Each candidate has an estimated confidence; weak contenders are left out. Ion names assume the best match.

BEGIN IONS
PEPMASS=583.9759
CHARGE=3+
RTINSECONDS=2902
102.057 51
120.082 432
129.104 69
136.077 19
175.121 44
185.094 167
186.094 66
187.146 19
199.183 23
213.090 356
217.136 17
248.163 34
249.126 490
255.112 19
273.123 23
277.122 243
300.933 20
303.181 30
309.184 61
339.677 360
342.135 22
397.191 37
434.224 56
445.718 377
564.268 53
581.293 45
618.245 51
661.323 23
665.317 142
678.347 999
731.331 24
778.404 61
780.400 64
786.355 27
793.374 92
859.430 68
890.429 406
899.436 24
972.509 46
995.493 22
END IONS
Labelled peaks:
- 102.057: immonium E
- 120.082: immonium F
- 129.104: y1-H2O
- 248.163: y2
- 564.268: y5
- 665.317: y6
- 778.404: y7
- 859.430: b7
- 972.509: b8
Peptide candidates:
1) KIPEDFEIITSNDTK, 90%
Chemical formula: C77H124N18O28 | Error: +12.9 ppm | Cleavages seen: 5 of 14 | Protein match: Catabolite control protein A (ccpA, A0AB35G072) | Organism: Leuconostoc gelidum | Neutral mass: 1748.906 Da
Probably mixed in: FEPDPFMQR, 2+, precursor 583.78. Ions: y1 175.121, b2 277.122, y2 303.181, y3 434.224, y4 581.293, y5 678.347, y6 793.374, y7 890.429

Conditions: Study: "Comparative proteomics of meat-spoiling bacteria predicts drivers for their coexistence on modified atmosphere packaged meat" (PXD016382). The enzyme used for digestion was trypsin. Spectra were recorded on Q Exactive HF-X using HCD fragmentation.